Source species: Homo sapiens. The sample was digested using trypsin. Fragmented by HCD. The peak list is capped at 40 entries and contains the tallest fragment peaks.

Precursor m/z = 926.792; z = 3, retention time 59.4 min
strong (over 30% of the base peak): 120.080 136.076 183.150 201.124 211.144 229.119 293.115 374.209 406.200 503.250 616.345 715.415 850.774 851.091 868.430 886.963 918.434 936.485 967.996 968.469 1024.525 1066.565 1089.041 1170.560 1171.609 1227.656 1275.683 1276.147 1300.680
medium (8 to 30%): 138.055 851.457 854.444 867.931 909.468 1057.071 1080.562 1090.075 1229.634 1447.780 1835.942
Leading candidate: VEPLYELVTATDFAYSSTVRQNM[Oxidation]K
Probability: 60%
Other candidates: anything else [40%]
Precursor neutral mass: 2777.354 Da
Fragment assignments: 120.080: imm. F; 136.076: imm. Y; 201.124: a_2; 229.119: b_2; 374.209: int(PLY); 406.200: int(LYE); 503.250: int(EPLY); 918.434: y_16++; 1024.525: y_18++; 1089.041: y_19++; 1170.560: y_20++